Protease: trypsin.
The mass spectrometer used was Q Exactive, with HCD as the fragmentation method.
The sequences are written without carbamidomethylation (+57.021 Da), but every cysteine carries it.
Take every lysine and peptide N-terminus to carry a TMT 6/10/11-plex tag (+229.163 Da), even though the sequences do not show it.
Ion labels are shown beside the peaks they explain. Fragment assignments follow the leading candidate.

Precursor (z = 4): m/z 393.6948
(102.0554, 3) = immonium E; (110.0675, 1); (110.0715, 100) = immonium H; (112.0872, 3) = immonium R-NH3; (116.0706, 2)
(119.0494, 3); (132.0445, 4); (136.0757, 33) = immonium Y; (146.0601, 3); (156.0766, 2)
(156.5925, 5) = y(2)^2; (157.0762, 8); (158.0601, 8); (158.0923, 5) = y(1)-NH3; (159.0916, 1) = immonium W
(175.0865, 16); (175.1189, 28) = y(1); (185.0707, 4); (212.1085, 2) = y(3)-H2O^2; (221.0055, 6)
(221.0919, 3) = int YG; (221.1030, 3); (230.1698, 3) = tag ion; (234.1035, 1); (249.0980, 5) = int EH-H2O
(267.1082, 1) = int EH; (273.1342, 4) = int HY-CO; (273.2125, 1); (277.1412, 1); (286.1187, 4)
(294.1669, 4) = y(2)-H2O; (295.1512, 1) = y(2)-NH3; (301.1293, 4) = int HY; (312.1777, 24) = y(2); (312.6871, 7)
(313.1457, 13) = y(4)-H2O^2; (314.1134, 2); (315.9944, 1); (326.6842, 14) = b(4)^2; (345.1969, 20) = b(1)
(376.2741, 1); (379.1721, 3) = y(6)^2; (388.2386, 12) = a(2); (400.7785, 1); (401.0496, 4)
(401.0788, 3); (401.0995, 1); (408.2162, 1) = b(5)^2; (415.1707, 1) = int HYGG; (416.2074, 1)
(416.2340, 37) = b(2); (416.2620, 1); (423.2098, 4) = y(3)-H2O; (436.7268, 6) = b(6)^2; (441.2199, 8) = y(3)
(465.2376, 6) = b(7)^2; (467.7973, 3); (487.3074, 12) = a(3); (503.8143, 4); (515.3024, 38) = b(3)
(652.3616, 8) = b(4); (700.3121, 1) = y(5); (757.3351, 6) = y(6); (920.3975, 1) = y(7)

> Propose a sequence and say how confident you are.
DAVHYGGW(+15.99)EHR
Est. probability: 90%